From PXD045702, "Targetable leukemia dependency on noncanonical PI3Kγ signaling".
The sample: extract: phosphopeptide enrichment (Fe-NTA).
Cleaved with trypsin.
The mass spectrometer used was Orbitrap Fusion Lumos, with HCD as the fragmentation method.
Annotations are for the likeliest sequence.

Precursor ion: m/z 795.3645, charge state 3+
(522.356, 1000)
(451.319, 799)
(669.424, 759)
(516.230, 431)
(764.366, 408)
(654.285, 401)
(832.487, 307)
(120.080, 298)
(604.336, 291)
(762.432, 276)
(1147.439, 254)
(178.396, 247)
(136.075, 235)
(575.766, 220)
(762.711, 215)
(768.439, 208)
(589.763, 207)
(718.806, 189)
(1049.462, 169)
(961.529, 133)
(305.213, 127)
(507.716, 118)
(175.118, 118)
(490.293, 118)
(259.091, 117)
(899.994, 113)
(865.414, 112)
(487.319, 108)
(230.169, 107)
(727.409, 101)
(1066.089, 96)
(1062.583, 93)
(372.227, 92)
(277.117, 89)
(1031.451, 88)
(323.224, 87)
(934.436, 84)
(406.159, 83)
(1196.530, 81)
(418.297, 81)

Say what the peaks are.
[(451.319, "y1"), (522.356, "y2"), (669.424, "y3"), (832.487, "y4"), (961.529, "y5"), (490.293, "b2"), (604.336, "b3"), (764.366, "b4"), (865.414, "b5"), (1147.439, "b7"), (934.436, "b6-H3PO4"), (1049.462, "b7-H3PO4"), (1196.530, "b8-H3PO4"), (259.091, "internal-EE"), (277.117, "internal-FE"), (406.159, "internal-FEE"), (120.080, "immonium F"), (136.075, "immonium Y"), (305.213, "intact tag")]

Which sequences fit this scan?
[+304.2071]-NANC[+57.0215]TS[+79.9663]DFEEYFAK[+304.2071]
Posterior probability: 98%